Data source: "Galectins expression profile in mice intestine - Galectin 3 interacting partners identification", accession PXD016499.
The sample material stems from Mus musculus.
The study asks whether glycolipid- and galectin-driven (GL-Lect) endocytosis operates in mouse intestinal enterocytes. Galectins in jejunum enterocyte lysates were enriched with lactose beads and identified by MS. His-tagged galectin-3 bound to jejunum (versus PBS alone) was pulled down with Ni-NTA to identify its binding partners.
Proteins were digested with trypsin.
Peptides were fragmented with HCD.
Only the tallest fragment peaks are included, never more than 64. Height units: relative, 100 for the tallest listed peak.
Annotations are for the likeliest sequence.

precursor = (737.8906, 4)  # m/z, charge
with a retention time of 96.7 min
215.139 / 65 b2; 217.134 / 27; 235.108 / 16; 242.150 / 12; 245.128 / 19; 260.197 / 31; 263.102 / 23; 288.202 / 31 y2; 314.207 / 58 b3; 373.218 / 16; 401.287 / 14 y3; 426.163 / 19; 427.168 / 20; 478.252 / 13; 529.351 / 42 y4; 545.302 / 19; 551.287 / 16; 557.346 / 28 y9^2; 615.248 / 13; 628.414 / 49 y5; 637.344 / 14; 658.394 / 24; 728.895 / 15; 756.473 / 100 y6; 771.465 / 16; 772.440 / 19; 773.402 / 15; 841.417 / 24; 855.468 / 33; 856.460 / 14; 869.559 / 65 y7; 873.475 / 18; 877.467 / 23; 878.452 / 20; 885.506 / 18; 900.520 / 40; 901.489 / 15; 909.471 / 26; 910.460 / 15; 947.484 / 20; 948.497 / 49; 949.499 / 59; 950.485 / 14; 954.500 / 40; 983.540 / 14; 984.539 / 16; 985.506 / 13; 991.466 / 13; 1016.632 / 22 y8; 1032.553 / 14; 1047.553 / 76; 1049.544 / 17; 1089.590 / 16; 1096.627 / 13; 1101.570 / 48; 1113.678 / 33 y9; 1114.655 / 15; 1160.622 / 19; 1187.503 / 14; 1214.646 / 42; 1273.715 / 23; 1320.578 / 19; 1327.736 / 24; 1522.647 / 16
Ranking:
- TLVTTGYSTEHSISGVSDPFLQVQILR	0.90
Modified residues: none
Chemical formula: C131H210N34O43
Calculated monoisotopic mass: 2947.5291 Da
Intensity explained: 30%
Bond coverage: 10 of 26
Protein match: AP-1 complex subunit gamma-like 2 (Ap1g2, O88512)
Precursor neutral mass: 2947.533 Da